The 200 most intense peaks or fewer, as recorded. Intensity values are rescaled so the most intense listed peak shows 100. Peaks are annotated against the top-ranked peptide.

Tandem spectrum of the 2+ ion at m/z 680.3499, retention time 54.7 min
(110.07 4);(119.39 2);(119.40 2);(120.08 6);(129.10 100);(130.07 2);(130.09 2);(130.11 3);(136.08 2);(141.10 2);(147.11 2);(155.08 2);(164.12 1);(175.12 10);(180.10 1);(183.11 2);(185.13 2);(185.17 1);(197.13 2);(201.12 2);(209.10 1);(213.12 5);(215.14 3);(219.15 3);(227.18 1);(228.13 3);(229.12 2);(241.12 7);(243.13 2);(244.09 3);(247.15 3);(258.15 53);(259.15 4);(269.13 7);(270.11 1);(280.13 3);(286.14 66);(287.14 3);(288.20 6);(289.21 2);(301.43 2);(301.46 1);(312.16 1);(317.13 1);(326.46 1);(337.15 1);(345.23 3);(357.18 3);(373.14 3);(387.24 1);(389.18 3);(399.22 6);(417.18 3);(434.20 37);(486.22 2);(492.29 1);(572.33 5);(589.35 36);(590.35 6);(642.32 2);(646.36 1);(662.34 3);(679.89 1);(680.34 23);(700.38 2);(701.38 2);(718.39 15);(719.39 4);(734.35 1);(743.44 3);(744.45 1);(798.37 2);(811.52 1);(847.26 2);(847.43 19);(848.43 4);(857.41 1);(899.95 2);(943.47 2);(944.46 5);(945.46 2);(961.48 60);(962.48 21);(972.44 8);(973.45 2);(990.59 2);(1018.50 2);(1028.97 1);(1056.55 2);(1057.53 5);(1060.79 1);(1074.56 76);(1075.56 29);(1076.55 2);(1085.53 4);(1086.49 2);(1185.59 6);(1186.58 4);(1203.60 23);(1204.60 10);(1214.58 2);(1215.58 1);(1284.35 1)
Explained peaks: y1 at 175.12 | y2 at 288.20 | y3 at 345.23 | y4 at 492.29 | y5 at 589.35 | y6 at 718.39 | y7 at 847.43 | y8 at 961.48 | y9 at 1074.56 | y10 at 1203.60 | b2 at 286.14 | b3 at 399.22 | b5 at 642.32 | b10 at 1185.59 | y5-NH3 at 572.33 | y6-H2O at 700.38 | y8-H2O at 943.47 | y8-NH3 at 944.46 | y9-H2O at 1056.55 | y9-NH3 at 1057.53 | a1 at 129.10 | a2 at 258.15 | int EI-CO at 215.14 | int IN at 228.13 | int EI at 243.13 | int NE at 244.09 | int EIN at 357.18 | int NEE at 373.14 | int EINE at 486.22 | immonium F at 120.08 | a1 isotope at 130.11 | a2 isotope at 259.15 | b2 isotope at 287.14 | y2 isotope at 289.21 | y5 isotope at 590.35 | y6-H2O isotope at 701.38 | y6 isotope at 719.39 | y7 isotope at 848.43 | y8-NH3 isotope at 945.46 | y8 isotope at 962.48 | y9 isotope at 1075.56 | y10 isotope at 1204.60
Candidate peptides: {"[Carbamidomethyl]-VEINEEPFGIR": "80%"}
Observed mass: 1358.685 Da

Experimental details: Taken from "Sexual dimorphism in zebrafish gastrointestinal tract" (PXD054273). The sample was taken from Danio rerio. Label-free proteomics of the zebrafish gastrointestinal tract to identify proteins underlying sexual dimorphism in digestion, absorption and drug metabolism. Sample details: material: gastrointestinal tract. Protease for the digest: trypsin. Measured on Q Exactive HF (HCD).